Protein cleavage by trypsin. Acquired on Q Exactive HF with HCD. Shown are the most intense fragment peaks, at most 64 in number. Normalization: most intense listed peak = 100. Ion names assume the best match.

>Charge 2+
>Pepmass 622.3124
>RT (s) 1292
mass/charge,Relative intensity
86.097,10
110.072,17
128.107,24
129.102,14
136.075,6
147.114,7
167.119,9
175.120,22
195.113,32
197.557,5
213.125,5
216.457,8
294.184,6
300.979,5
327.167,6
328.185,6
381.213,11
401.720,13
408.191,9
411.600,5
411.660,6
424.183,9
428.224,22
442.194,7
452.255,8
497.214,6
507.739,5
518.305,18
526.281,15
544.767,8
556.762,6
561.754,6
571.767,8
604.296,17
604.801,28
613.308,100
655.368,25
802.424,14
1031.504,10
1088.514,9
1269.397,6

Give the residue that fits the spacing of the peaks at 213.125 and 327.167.
They sit 114.042 apart, and that matches asparagine (N) (residue mass 114.043).

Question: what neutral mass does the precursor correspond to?
That works out to 1242.610 Da: (m/z − 1.00728) × 2.

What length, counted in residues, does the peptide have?
Residue count: 10.

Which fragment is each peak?
175.120 -> y1 +R; 518.305 -> y4 +TNK; 655.368 -> y5 +H; 328.185 -> y5 2+; 802.424 -> y6 +F; 401.720 -> y6 2+; 1031.504 -> y8 +ND; 1088.514 -> y9 +G; 544.767 -> y9 2+; 213.125 -> b2 +(ac)-LG; 327.167 -> b3 +N; 442.194 -> b4 +D; 507.739 -> y8-NH3 2+; 195.113 -> b2-H2O; 424.183 -> b4-H2O; 128.107 -> a1; 613.308 -> precursor-H2O 2+; 86.097 -> immonium L/I; 110.072 -> immonium H

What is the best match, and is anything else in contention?
* (ac)-LGNDFHTNKR (high)

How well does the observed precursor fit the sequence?
The m/z calculates to 622.3125, so the error is -0.2 ppm.

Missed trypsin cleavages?
Yes, 1; the enzyme did not cut after K9.

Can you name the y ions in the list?
y1, y4, y5, y6, y8 and y9.

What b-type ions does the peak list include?
b2, b3 and b4.